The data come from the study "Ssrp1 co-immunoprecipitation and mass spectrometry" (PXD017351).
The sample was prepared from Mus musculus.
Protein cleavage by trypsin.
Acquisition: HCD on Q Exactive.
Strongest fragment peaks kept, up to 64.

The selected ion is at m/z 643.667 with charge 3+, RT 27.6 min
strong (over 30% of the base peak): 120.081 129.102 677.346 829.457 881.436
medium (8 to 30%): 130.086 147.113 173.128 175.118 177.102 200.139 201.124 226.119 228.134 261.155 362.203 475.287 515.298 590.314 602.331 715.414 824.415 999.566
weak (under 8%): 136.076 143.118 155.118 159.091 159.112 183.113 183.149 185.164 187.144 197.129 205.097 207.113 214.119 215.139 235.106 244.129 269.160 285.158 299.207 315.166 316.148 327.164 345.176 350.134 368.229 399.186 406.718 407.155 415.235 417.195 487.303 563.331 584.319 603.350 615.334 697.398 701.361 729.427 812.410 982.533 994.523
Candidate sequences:
* (+42.01)-KGM(+15.99)VFSINLGFSDLTNK [toss-up, 50%]
* K(+42.01)GM(+15.99)VFSINLGFSDLTNK [long shot, 35%]
Too few site-determining ions to place the modification firmly.
Ions assigned for the first candidate:
120.081 Imm-F
129.102 y1-H2O
130.086 y1-NH3
143.118 a1
147.113 y1
173.128 internal SI-CO
177.102 internal GF-CO
183.113 internal SI-H2O
187.144 internal LT-CO
197.129 internal LT-H2O
200.139 a2
201.124 internal SI
205.097 internal GF
207.113 internal FS-CO
215.139 internal LT
228.134 b2
235.106 internal FS
244.129 y2-NH3
261.155 y2
285.158 internal NLG
315.166 internal SIN
316.148 internal SDL
345.176 y3-NH3
350.134 internal FSD
362.203 y3
407.155 internal GFSD
417.195 internal SDLT
475.287 y4
590.314 y5
677.346 y6
824.415 y7
881.436 y8
994.523 y9